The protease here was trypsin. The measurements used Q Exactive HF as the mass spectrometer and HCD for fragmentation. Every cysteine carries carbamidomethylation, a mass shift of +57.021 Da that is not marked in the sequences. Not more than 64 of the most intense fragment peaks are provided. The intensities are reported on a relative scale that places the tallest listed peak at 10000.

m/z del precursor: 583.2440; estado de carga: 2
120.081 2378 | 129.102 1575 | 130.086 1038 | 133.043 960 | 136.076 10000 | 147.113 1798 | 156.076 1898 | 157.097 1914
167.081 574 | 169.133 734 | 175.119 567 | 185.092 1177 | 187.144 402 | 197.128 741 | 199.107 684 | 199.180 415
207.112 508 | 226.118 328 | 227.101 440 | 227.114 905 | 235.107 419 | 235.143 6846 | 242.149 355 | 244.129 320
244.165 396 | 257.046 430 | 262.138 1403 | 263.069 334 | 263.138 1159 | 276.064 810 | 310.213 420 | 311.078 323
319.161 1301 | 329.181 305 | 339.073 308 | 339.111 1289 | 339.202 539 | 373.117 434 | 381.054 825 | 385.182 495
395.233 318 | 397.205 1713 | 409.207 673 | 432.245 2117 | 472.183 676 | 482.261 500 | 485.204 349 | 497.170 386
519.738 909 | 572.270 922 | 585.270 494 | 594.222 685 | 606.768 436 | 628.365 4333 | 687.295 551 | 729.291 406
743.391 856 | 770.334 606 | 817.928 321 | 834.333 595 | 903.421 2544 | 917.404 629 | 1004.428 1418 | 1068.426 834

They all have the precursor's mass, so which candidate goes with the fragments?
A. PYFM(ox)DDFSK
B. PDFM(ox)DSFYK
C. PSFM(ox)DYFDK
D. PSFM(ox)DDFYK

C, that is, PSFM(ox)DYFDK. Matched b and y ions stand at 2 for A, 2 for B, 9 for C and 7 for D.

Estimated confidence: firm
Fragment assignments: [(120.081, "imm(F)"), (129.102, "y(1)-18"), (130.086, "y(1)-17"), (136.076, "imm(Y)"), (147.113, "y(1)"), (157.097, "a(2)"), (167.081, "b(2)-18"), (185.092, "b(2)"), (244.129, "y(2)-18"), (262.138, "y(2)"), (409.207, "y(3)"), (497.170, "int SFM(ox)D"), (572.270, "y(4)"), (594.222, "b(5)"), (687.295, "y(5)"), (770.334, "y(6)-64"), (834.333, "y(6)"), (917.404, "y(7)-64"), (1004.428, "y(8)-64"), (1068.426, "y(8)")]